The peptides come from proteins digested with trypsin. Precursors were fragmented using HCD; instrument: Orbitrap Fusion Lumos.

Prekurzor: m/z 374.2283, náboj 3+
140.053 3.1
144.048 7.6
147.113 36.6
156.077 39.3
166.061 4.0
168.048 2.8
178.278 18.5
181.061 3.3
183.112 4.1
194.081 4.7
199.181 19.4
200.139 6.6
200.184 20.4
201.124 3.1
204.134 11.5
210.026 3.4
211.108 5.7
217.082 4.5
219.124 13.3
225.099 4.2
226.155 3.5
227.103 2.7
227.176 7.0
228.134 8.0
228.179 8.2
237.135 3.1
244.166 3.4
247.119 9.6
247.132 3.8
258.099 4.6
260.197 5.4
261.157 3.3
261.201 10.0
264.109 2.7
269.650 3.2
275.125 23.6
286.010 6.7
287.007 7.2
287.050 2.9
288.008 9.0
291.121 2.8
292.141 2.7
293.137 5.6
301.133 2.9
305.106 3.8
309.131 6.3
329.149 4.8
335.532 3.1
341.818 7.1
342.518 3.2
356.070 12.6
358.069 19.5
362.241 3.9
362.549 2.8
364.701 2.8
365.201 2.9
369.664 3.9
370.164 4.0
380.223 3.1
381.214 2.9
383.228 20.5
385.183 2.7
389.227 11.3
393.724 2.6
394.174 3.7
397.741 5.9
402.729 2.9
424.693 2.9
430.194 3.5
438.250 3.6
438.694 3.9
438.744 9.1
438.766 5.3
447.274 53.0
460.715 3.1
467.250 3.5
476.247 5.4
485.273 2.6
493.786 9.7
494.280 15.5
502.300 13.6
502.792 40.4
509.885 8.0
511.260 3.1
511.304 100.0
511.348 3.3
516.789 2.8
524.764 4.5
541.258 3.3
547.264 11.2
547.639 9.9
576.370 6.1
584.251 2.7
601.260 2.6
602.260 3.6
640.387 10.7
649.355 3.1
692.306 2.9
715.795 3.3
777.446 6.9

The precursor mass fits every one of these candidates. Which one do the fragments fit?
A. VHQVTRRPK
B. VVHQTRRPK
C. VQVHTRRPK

Answer: C
Matched b and y ions: 4 for A, 3 for B and 6 for C.

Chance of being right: 0.95
Labelled peaks:
- y8++, 511.304
- y7++, 447.274
- y8-NH3++, 502.792
- y1+, 147.113
- VHTR internal, 494.280
- y8-H2O++, 502.300
- y6-NH3++, 389.227
- y5-NH3+, 640.387
- b2+, 228.134
- y6-NH3+, 777.446
- a2+, 200.139
- y6++, 397.741
- b2-NH3+, 211.108
- y7-NH3++, 438.766
- y2-H2O+, 226.155
- y2+, 244.166